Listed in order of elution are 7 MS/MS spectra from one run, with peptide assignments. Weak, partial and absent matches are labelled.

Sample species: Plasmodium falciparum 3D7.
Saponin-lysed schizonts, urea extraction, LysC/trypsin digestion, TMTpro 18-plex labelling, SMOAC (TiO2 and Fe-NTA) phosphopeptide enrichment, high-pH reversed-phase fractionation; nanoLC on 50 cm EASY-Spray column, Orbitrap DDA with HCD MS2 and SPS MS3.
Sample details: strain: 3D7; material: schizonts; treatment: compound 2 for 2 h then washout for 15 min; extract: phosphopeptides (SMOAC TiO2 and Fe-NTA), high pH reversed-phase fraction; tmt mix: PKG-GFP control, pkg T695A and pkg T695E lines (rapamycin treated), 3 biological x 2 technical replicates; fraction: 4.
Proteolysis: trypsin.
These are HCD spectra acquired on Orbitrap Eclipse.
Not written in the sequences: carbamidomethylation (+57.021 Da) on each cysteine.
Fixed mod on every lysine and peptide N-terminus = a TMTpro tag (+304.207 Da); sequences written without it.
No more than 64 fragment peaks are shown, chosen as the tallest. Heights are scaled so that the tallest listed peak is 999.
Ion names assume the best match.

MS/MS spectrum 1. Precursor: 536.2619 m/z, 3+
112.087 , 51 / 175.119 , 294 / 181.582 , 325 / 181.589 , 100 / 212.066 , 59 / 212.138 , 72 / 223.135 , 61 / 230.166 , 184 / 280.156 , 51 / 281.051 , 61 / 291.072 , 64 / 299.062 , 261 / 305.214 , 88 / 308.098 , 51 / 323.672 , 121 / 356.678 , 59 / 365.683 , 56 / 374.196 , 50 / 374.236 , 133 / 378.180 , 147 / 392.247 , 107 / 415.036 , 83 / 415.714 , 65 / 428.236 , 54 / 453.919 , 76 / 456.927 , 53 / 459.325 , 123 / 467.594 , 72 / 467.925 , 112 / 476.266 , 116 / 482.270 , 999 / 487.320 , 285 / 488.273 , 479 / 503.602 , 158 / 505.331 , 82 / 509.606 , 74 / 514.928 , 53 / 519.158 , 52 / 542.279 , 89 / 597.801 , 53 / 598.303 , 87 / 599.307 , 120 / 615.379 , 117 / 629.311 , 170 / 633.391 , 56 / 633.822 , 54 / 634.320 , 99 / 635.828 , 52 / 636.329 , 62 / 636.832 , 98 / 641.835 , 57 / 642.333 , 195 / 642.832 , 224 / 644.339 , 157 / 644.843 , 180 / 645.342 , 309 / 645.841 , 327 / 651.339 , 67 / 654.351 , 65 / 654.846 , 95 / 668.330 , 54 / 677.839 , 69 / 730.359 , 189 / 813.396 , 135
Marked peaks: 175.119 y1 +R, 223.135 y3^2 +NR, 280.156 y4^2 +N, 323.672 y5^2 +S, 374.196 y6^2 +T, 428.236 y3-NH3, 542.279 y4-NH3, 629.311 y5-NH3, 730.359 y6-NH3, 365.683 y6-NH3^2, 487.320 b2-H3PO4, 615.379 b3-H3PO4, 503.602 p-H3PO4^3, 514.928 p-CH4SO^3, 112.087 immonium R-NH3, 305.214 cleaved tag
Peptide matches:
1. S(ph)IQM(ox)TSNNRR (0.80)
2. SIQM(ox)T(ph)SNNRR (0.15)

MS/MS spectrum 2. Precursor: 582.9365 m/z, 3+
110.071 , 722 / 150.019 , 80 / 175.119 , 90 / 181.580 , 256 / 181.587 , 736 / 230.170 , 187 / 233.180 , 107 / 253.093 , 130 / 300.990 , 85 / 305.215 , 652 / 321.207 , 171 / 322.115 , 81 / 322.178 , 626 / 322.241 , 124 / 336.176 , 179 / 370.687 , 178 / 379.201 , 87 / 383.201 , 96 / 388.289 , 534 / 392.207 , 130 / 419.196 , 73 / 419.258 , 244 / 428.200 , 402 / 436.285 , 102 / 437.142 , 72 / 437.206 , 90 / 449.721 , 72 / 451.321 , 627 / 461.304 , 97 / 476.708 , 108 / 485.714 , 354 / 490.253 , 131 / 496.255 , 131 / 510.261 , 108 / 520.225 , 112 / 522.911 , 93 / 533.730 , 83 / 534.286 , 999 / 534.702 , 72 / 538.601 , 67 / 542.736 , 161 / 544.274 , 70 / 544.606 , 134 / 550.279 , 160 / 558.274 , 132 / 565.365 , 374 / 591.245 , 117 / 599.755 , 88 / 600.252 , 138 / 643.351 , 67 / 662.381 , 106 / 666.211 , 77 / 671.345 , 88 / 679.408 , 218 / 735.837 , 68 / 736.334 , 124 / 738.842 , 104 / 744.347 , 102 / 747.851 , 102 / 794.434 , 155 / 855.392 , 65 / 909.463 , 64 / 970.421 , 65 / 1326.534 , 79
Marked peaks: 451.321 y1 +K, 565.365 y2 +N, 679.408 y3 +N, 794.434 y4 +D, 909.463 y5 +D, 419.258 b1 +N, 534.286 b2 +D, 671.345 b3 +H, 336.176 b3^2, 534.702 b6^2 +S(ph)DD, 662.381 y3-NH3, 558.274 y7-H3PO4^2, 370.687 b4-H3PO4^2, 855.392 b5-H3PO4, 428.200 b5-H3PO4^2, 970.421 b6-H3PO4, 485.714 b6-H3PO4^2, 542.736 b7-H3PO4^2, 599.755 b8-H3PO4^2, 643.351 a3, 550.279 p-H3PO4^3, 253.093 internal DH, 110.071 immonium H, 305.215 cleaved tag
Peptide matches:
1. NDHS(ph)DDNNK (0.99)
Molecular formula: C55[13C]14H110N17[15N]4O29P | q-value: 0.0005

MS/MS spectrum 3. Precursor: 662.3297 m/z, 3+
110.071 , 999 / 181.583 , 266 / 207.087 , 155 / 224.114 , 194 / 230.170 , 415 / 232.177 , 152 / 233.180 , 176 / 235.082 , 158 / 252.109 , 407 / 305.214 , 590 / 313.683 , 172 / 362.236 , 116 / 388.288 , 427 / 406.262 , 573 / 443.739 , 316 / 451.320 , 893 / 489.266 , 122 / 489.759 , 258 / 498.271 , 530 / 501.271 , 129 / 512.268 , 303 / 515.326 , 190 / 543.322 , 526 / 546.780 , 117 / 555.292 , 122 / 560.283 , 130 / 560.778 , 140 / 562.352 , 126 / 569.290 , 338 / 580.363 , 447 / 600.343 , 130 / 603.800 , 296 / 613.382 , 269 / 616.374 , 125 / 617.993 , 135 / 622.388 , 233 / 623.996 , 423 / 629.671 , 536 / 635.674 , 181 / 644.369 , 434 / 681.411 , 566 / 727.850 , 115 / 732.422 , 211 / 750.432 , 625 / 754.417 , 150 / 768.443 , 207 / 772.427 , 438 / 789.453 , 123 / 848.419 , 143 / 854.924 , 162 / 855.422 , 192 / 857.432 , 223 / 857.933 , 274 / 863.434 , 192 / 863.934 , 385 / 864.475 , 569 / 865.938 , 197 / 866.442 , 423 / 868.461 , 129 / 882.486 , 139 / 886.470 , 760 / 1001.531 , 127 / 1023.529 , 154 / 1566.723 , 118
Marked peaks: 451.320 y1 +K, 580.363 y2 +E, 681.411 y3 +T, 406.262 b1 +T, 543.322 b2 +H, 644.369 b3 +T, 772.427 b4 +Q, 886.470 b5 +N, 443.739 b5^2, 1023.529 b6 +H, 512.268 b6^2, 569.290 b7^2 +N, 562.352 y2-H2O, 750.432 y4-H3PO4, 864.475 y5-H3PO4, 1001.531 y6-H3PO4, 501.271 y6-H3PO4^2, 313.683 b3-H2O^2, 754.417 b4-H2O, 868.461 b5-H2O, 560.283 b7-H2O^2, 560.778 b7-NH3^2, 603.800 b8-H3PO4^2, 515.326 a2, 616.374 a3, 629.671 p-H3PO4^3, 224.114 internal NH-CO, 252.109 internal NH, 110.071 immonium H, 305.214 cleaved tag
Peptide matches:
1. THTQNHNS(ph)TEK (0.98)
Molecular formula: C67[13C]14H132N21[15N]4O30P | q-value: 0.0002

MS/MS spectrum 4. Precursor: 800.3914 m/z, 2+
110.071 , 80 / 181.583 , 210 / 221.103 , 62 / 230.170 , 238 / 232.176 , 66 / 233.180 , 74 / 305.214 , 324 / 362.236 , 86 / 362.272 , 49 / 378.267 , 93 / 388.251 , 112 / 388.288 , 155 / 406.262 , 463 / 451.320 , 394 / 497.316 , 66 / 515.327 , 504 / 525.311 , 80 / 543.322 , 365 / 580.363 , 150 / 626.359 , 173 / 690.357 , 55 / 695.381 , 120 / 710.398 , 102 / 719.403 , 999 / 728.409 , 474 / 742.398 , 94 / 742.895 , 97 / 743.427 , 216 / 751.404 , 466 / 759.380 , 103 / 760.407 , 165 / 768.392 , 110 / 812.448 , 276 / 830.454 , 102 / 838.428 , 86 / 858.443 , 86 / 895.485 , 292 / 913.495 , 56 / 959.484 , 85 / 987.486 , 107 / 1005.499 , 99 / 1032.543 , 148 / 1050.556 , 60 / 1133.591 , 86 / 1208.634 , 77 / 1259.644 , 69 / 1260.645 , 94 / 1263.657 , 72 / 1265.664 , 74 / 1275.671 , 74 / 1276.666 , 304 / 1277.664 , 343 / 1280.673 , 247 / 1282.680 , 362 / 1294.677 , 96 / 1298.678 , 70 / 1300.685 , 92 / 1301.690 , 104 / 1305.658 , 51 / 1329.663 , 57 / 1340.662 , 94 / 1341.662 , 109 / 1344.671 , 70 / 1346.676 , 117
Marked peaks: 451.320 y1 +K, 580.363 y2 +E, 743.427 y3 +Y, 406.262 b1 +T, 543.322 b2 +H, 690.357 b3 +M(ox), 812.448 y4-H3PO4, 959.484 y5-H3PO4, 525.311 b2-H2O, 626.359 b3-CH4SO, 759.380 b4-H3PO4, 378.267 a1, 515.327 a2, 751.404 p-H3PO4^2, 768.392 p-CH4SO^2, 110.071 immonium H, 305.214 cleaved tag
Peptide matches:
1. THM(ox)S(ph)YEK (0.99)
Molecular formula: C54[13C]14H109N12[15N]4O23PS | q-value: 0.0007

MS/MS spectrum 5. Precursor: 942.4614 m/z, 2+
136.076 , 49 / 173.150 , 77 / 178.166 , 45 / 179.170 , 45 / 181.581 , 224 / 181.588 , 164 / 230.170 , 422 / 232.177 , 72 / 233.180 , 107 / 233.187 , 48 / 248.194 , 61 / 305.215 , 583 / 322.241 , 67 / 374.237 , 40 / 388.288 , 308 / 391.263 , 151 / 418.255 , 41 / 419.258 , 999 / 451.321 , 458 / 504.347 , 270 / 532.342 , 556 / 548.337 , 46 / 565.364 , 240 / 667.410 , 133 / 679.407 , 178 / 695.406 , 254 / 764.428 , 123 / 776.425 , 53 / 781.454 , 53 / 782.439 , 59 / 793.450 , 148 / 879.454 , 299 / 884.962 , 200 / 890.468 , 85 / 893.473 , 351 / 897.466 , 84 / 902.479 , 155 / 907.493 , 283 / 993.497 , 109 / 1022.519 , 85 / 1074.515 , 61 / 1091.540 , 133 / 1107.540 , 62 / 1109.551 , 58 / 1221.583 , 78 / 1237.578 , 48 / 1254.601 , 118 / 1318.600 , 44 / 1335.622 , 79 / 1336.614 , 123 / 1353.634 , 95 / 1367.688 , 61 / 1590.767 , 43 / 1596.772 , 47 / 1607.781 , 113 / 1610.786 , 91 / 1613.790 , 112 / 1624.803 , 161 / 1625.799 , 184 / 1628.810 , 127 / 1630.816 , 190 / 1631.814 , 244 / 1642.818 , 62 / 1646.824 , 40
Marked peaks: 451.321 y1 +K, 565.364 y2 +N, 679.407 y3 +N, 793.450 y4 +N, 907.493 y5 +N, 1022.519 y6 +D, 419.258 b1 +N, 532.342 b2 +L, 695.406 b3 +Y, 548.337 y2-NH3, 776.425 y4-NH3, 890.468 y5-NH3, 1091.540 y7-H3PO4, 1254.601 y8-H3PO4, 1367.688 y9-H3PO4, 764.428 b4-H3PO4, 879.454 b5-H3PO4, 993.497 b6-H3PO4, 1107.540 b7-H3PO4, 1221.583 b8-H3PO4, 1335.622 b9-H3PO4, 391.263 a1, 504.347 a2, 667.410 a3, 893.473 p-H3PO4^2, 136.076 immonium Y, 305.215 cleaved tag, 1336.614 b9-H3PO4+i
Peptide matches:
1. NLYS(ph)DNNNNK (0.99)
Molecular formula: C64[13C]14H125N18[15N]4O29P

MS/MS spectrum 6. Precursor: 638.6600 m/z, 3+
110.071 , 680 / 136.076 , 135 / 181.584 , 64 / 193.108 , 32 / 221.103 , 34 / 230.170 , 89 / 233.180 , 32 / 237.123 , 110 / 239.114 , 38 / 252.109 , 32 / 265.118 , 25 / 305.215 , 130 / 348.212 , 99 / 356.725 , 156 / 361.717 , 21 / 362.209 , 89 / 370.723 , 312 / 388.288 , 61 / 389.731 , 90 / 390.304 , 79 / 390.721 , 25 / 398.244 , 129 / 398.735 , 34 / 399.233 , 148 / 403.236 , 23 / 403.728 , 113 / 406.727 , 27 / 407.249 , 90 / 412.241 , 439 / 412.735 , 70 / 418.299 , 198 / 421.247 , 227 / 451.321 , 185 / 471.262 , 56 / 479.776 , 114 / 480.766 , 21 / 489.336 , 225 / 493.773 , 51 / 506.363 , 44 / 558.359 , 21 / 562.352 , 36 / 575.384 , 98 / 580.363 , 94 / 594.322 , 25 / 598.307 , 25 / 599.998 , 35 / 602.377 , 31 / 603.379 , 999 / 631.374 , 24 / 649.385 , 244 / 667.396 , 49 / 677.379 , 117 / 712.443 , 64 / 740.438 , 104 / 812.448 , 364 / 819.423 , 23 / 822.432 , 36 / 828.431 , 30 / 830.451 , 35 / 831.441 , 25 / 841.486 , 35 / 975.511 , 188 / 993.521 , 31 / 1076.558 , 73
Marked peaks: 451.321 y1 +K, 580.363 y2 +E, 418.299 b1 +I, 489.336 b2 +A, 603.379 b3 +N, 740.438 b4 +H, 370.723 b4^2, 841.486 b5 +T, 421.247 b5^2, 562.352 y2-H2O, 649.385 y3-H3PO4, 812.448 y4-H3PO4, 406.727 y4-H3PO4^2, 975.511 y5-H3PO4, 1076.558 y6-H3PO4, 361.717 b4-H2O^2, 362.209 b4-NH3^2, 412.241 b5-H2O^2, 412.735 b5-NH3^2, 493.773 b6-H2O^2, 390.304 a1, 575.384 a3, 712.443 a4, 221.103 internal HT-H2O, 237.123 internal TY-CO, 239.114 internal HT, 252.109 internal NH, 265.118 internal TY, 110.071 immonium H, 136.076 immonium Y, 305.215 cleaved tag
Peptide matches:
1. IANHTYYS(ph)EK (0.95)
2. IANHT(ph)YYSEK (0.05)
Molecular formula: C71[13C]14H131N16[15N]4O27P | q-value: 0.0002

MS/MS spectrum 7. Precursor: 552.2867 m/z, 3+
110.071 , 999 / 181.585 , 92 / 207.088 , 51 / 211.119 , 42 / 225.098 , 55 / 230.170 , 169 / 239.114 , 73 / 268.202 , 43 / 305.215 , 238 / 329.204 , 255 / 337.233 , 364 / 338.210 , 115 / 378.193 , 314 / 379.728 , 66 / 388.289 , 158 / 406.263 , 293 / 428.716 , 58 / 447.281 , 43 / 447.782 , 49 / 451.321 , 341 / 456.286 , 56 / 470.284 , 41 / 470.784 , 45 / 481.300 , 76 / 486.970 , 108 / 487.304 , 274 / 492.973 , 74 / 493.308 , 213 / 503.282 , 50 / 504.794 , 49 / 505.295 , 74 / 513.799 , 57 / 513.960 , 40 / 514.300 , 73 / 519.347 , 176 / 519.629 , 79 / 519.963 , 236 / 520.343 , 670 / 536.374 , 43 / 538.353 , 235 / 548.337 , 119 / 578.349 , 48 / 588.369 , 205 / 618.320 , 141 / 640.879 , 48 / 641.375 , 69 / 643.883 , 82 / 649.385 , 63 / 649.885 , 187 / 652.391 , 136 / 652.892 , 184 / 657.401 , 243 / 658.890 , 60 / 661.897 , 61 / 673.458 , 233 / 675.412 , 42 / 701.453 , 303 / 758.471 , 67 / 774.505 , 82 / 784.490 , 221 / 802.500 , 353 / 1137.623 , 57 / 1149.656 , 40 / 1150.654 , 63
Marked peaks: 451.321 y1 +K, 618.320 y2 +S(ph), 378.193 y3^2 +H, 428.716 y4^2 +T, 406.263 b1 +T, 519.347 b2 +L, 520.343 y2-H3PO4, 657.401 y3-H3PO4, 329.204 y3-H3PO4^2, 379.728 y4-H3PO4^2, 588.369 b3-H3PO4, 701.453 b4-H3PO4, 802.500 b5-H3PO4, 470.284 b6-H3PO4^2, 519.629 p-H3PO4^3, 211.119 internal TH-CO, 239.114 internal TH, 110.071 immonium H, 305.215 cleaved tag, 470.784 b6-H3PO4^2+i
Peptide matches:
1. TLS(ph)LTHS(ph)K (0.99)
Molecular formula: C54[13C]14H119N13[15N]4O25P2